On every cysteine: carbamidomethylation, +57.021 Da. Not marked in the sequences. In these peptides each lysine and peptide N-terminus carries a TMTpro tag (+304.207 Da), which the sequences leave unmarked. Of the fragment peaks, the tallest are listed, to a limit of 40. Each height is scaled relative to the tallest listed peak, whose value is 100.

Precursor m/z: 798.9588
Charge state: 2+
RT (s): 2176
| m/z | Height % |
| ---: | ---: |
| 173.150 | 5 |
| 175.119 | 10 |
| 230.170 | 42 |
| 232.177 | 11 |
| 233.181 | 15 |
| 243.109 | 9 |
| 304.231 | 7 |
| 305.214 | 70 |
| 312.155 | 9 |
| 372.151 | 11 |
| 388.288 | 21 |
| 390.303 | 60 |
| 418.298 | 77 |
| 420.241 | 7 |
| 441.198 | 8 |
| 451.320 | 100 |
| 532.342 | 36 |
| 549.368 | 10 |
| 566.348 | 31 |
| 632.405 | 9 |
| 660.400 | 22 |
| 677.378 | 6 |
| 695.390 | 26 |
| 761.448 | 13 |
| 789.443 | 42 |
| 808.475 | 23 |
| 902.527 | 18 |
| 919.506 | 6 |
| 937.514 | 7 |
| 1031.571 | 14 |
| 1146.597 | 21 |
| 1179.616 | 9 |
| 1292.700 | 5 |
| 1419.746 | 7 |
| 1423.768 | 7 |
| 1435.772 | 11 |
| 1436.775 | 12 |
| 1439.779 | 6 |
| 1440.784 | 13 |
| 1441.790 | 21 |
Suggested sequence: INQELEDK
Assignment confidence: firm, 99%
Formula: C57[13C]14H119N13[15N]4O23; Explained intensity: 73%; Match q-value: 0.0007; Protein match: Brain-enriched guanylate kinase-associated protein (Begain, O88881); Protein's organism: Rattus norvegicus; Observed mass: 1595.903 Da
Assignments:
ion	m/z
y1	451.320
y2	566.348
y3	695.390
y4	808.475
y5	937.514
y7	1179.616
b1	418.298
b2	532.342
b3	660.400
b4	789.443
b5	902.527
b6	1031.571
b7	1146.597
y3-H2O	677.378
y5-H2O	919.506
a1	390.303
a3	632.405
a4	761.448
internal NQ	243.109
internal NQE	372.151
intact tag	305.214

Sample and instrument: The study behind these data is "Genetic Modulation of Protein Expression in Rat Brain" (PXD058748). Source species: Rattus norvegicus. Sample details: material: whole brain. Protein cleavage by trypsin. The peptide ions were fragmented by HCD; the mass spectrometer was Orbitrap Fusion.